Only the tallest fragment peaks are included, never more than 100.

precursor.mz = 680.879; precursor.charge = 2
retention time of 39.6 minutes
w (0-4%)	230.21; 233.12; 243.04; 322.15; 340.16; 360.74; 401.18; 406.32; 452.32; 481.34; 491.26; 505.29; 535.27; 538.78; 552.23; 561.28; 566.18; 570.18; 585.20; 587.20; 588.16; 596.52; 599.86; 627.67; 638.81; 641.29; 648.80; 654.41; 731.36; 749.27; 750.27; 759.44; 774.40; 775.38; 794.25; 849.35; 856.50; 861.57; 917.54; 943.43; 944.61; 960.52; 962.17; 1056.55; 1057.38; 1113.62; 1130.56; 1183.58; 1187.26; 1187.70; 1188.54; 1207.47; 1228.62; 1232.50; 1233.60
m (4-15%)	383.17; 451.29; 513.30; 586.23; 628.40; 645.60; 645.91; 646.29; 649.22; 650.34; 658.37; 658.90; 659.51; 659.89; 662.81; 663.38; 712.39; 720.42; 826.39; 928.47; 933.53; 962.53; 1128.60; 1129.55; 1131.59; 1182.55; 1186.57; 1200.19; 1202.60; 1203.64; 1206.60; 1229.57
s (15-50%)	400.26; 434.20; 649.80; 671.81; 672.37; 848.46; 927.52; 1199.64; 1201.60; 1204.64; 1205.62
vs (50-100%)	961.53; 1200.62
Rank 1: [+304.2071]-ETNAQIPAGR (almost certain, 99%)
Mods: a TMTpro tag on the N-terminus | Elemental formula: C51[13C]7H98N16[15N]2O19 | Monoisotopic mass: 1359.7431 Da | Protein's organism: Streptomyces formicae | Observed mass: 1359.743 Da | Residues the ladder does not order: P7-G9
Ion assignments: {"383.17": "y4-17", "400.26": "y4", "401.18": "y4 13C", "406.32": "a1", "434.20": "b1", "513.30": "y5", "535.27": "b2", "641.29": "y6", "649.22": "b3", "671.81": "parent-18^2", "712.39": "y7", "720.42": "b4", "826.39": "y8", "848.46": "b5", "849.35": "b5 13C", "927.52": "y9", "928.47": "y9 13C", "933.53": "a6", "961.53": "b6", "1186.57": "b9"}

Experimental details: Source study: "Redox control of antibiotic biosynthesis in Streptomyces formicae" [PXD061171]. The sample under study is from Streptomyces formicae. The sample: material: whole-cell biomass; medium: SFM agar; time: 5 days growth. The proteins had been digested by trypsin. Acquisition: CID on Orbitrap Eclipse. MS2 resolution: low (0.5 m/z tolerance).